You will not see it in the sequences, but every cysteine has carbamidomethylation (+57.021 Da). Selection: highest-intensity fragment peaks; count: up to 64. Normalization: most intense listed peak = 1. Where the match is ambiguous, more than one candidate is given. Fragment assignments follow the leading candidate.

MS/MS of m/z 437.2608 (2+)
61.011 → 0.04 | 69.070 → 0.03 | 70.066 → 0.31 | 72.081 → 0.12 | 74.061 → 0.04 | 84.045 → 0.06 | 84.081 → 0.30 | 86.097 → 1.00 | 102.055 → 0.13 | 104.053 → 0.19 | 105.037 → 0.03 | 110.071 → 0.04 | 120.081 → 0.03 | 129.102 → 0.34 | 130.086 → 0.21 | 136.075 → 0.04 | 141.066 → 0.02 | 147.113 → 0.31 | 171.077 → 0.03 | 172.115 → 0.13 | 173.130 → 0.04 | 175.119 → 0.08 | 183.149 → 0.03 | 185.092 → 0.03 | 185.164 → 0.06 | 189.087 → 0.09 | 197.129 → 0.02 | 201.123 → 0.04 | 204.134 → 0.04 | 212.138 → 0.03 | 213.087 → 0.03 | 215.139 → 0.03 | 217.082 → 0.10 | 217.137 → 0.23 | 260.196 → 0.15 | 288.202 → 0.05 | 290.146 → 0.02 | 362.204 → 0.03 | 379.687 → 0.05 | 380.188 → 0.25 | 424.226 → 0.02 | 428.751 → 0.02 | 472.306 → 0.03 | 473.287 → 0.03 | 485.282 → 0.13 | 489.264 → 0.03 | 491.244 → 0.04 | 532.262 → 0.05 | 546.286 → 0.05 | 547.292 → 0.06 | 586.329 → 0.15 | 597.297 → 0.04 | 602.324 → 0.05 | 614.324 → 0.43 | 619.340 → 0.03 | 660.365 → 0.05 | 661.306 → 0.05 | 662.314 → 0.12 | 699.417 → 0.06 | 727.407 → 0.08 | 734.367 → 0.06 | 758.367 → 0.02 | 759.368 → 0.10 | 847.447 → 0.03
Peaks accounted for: 74.061: imm(T), 84.045: imm(E-H2O), 84.081: imm(K-NH3), 86.097: imm(L/I), 102.055: imm(E), 129.102: y1-H2O, 130.086: y1-NH3, 147.113: y1, 260.196: y2, 428.751: p-NH3^2, 485.282: b4, 586.329: a5, 597.297: b5-NH3, 614.324: b5, 699.417: a6, 727.407: b6
Top candidate: RLTNELK (75%); or another sequence or form (25%)
Looks chimeric with: MISEIDKEGTGK/3 at m/z 436.56, with 204.134: y2, 362.204: y4, 491.244: y5, 619.340: y6, 734.367: y7, 847.447: y8

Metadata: Species listed for the study: Macaca mulatta and Rattus norvegicus. Digestion protease: trypsin. Spectra from Q Exactive.